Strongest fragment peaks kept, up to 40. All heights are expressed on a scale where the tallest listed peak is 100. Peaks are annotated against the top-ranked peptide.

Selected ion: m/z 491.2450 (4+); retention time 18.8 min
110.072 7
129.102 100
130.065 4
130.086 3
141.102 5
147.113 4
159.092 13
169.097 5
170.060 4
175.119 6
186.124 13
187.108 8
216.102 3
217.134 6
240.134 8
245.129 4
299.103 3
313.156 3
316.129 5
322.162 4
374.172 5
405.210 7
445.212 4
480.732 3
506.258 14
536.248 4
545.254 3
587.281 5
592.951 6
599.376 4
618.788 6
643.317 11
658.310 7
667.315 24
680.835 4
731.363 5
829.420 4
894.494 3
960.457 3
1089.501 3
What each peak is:
175.119 → y1 +R
405.210 → y3 +TE
506.258 → y4 +T
643.317 → y5 +H
322.162 → y5++
829.420 → y6 +K[Carboxymethyl]
960.457 → y7 +M
480.732 → y7++
1089.501 → y8 +E
545.254 → y8++
618.788 → y9++ +F
667.315 → y10++ +P
445.212 → y10+++
731.363 → y11++ +K
592.951 → y13+++ +WE
186.124 → b2 +GK
313.156 → y5-H2O++
536.248 → y8-H2O++
658.310 → y10-H2O++
169.097 → b2-NH3
217.134 → PF-CO internal
245.129 → PF internal
316.129 → WE internal
374.172 → PFE internal
110.072 → immonium H
159.092 → immonium W
Best candidate: GKWEKPFEMK[Carboxymethyl]HTTER (0.75); other (0.25)
Observed mass: 1960.951 Da

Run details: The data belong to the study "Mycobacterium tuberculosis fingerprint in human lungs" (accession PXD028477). The study covers Homo sapiens and Mycobacterium tuberculosis H37Rv. Conditions of this sample: material: exhaled breath condensate; extract: total protein, trypsin digest. The digest was prepared with trypsin. Instrument for these spectra: Q Exactive HF-X.